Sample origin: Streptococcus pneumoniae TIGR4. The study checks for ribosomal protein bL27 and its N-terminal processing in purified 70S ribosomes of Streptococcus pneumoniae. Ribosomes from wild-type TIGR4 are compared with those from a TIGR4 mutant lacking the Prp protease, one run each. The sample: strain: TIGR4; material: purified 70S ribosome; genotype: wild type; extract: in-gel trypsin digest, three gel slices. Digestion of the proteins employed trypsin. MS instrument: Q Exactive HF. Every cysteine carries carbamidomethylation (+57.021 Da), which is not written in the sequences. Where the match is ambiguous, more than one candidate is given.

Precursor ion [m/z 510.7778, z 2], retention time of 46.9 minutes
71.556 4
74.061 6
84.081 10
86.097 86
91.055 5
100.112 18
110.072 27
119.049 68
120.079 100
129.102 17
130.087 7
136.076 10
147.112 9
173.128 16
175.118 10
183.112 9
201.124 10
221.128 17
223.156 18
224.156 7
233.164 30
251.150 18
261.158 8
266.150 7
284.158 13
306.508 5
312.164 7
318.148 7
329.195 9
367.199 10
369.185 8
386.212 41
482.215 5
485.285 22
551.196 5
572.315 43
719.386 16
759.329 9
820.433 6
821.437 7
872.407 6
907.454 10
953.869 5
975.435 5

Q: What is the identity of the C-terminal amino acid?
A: The residue is arginine (R).

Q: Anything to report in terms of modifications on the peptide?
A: Nope.

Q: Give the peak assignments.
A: 175.118 is y1, 329.195 is y3, 386.212 is y4, 485.285 is y5, 572.315 is y6, 719.386 is y7, 820.433 is y8, 907.454 is y9, 201.124 is b2, 312.164 is y3-NH3, 369.185 is y4-NH3, 183.112 is b2-H2O, 284.158 is b3-H2O, 173.128 is a2, 74.061 is imm(T), 86.097 is imm(L/I), 120.079 is imm(F)

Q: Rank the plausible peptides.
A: ISTFSVGPGR (confidence 99%)

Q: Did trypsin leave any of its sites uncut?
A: None present.